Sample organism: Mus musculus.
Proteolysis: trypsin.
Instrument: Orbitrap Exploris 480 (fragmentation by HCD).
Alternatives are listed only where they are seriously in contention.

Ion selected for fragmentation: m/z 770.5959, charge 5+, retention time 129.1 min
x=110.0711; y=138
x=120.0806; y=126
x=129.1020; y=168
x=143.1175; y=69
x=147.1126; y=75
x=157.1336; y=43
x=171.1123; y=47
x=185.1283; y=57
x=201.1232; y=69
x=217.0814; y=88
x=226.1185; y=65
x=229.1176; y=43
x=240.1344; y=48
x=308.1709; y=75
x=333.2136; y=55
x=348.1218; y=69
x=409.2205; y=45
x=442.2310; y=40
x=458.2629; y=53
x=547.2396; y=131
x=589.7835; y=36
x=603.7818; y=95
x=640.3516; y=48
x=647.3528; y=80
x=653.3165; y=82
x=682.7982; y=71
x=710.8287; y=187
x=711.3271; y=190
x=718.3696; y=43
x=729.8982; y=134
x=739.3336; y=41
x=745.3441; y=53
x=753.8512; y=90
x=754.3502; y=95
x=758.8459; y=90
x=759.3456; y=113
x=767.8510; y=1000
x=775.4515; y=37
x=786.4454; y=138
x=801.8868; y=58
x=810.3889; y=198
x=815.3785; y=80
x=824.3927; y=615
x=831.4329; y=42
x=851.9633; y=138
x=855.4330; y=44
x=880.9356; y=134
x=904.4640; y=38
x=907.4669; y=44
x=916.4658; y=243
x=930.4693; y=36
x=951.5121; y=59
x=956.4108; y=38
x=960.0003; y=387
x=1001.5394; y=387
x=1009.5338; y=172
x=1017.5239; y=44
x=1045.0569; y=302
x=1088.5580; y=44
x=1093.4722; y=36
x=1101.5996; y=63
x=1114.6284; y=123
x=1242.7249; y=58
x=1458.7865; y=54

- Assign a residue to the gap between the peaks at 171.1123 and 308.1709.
  The separation is 137.0586, consistent with histidine (H) at residue mass 137.0589.

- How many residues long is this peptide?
  Length: 34 residues.

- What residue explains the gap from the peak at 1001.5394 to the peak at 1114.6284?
  Gap of 113.0890 observed, consistent with residue mass 113.0841 for leucine or isoleucine (L/I).

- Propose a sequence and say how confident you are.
  IGHTGMETEHIVDNILAVSEMLSEKLPEKWQSVK [near certain]

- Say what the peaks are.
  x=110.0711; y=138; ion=imm(H)
x=120.0806; y=126; ion=unknown
x=129.1020; y=168; ion=y1-18
x=143.1175; y=69; ion=a2
x=147.1126; y=75; ion=y1
x=157.1336; y=43; ion=internal-LA-28
x=171.1123; y=47; ion=b2
x=185.1283; y=57; ion=internal-LA
x=201.1232; y=69; ion=internal-LS
x=217.0814; y=88; ion=internal-SE
x=226.1185; y=65; ion=unknown
x=229.1176; y=43; ion=unknown
x=240.1344; y=48; ion=unknown
x=308.1709; y=75; ion=b3
x=333.2136; y=55; ion=y3
x=348.1218; y=69; ion=internal-SEM
x=409.2205; y=45; ion=b4
x=442.2310; y=40; ion=internal-IVDN
x=458.2629; y=53; ion=internal-LSEK
x=547.2396; y=131; ion=b10(2+)
x=589.7835; y=36; ion=unknown
x=603.7818; y=95; ion=b11(2+)
x=640.3516; y=48; ion=unknown
x=647.3528; y=80; ion=y5
x=653.3165; y=82; ion=b12(2+)
x=682.7982; y=71; ion=unknown
x=710.8287; y=187; ion=b13(2+)
x=711.3271; y=190; ion=b13(2+) 13C
x=718.3696; y=43; ion=unknown
x=729.8982; y=134; ion=y12(2+)
x=739.3336; y=41; ion=unknown
x=745.3441; y=53; ion=unknown
x=753.8512; y=90; ion=unknown
x=754.3502; y=95; ion=unknown
x=758.8459; y=90; ion=b14-18(2+)
x=759.3456; y=113; ion=b14-17(2+)
x=767.8510; y=1000; ion=b14(2+)
x=775.4515; y=37; ion=y6
x=786.4454; y=138; ion=y13(2+)
x=801.8868; y=58; ion=unknown
x=810.3889; y=198; ion=unknown
x=815.3785; y=80; ion=b15-18(2+)
x=824.3927; y=615; ion=b15(2+)
x=831.4329; y=42; ion=unknown
x=851.9633; y=138; ion=y14(2+)
x=855.4330; y=44; ion=unknown
x=880.9356; y=134; ion=b16(2+)
x=904.4640; y=38; ion=unknown
x=907.4669; y=44; ion=unknown
x=916.4658; y=243; ion=unknown
x=930.4693; y=36; ion=unknown
x=951.5121; y=59; ion=unknown
x=956.4108; y=38; ion=b9
x=960.0003; y=387; ion=y16(2+)
x=1001.5394; y=387; ion=y8
x=1009.5338; y=172; ion=y17(2+)
x=1017.5239; y=44; ion=unknown
x=1045.0569; y=302; ion=y18(2+)
x=1088.5580; y=44; ion=unknown
x=1093.4722; y=36; ion=b10
x=1101.5996; y=63; ion=y19(2+)
x=1114.6284; y=123; ion=y9
x=1242.7249; y=58; ion=y10
x=1458.7865; y=54; ion=y12

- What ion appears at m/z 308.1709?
  The peak at m/z 308.1709 belongs to b3, i.e. the first 3 residues (IGH), charge 1+.